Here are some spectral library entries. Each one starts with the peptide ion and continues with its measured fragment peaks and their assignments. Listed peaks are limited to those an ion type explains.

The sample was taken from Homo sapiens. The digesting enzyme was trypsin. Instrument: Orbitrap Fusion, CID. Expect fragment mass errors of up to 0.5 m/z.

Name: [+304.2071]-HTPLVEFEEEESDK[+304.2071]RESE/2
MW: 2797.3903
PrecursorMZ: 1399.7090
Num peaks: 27
543.3 14 b2
852.6 9 b5
952.6 100 y5
981.7 13 b6
1128.7 16 b7
1154.7 17 y7
1155.7 6 y7 M+1
1179.2 15 y17++
1218.4 14 b15++
1257.8 13 b8
1266.8 6 y8-NH3
1282.9 25 b16++
1283.7 17 y8
1368.8 7 b9-H2O
1386.8 8 b9
1390.8 8 precursor-H2O++
1412.8 8 y9
1515.9 15 b10
1523.8 6 y10-H2O
1541.8 15 y10
1644.8 14 b11
1670.9 7 y11
1817.9 26 y12
1828.9 18 b13-H2O
1847.0 65 b13
1848.0 17 b13 M+1
1946.9 18 y13
Probability correct: 99%

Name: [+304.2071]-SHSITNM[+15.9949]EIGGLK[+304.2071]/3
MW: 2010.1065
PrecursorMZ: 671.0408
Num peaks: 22
451.3 65 y1
452.2 13 y1 M+1
472.7 7 b6++
529.3 8 b2
546.4 27 b7++ or y2-H2O
564.4 10 y2
610.8 100 b8++
621.5 35 y3
622.6 9 y3 M+1
642.1 8 y9++
658.4 29 b9-H2O++
678.5 66 y4
679.4 12 y4 M+1
695.9 47 b10++
724.6 38 b11++
729.4 16 b4
772.1 10 b12-H2O++
781.1 75 b12++
791.6 21 y5
792.6 8 y5 M+1
920.5 8 y6
944.6 8 b6
Probability correct: 99%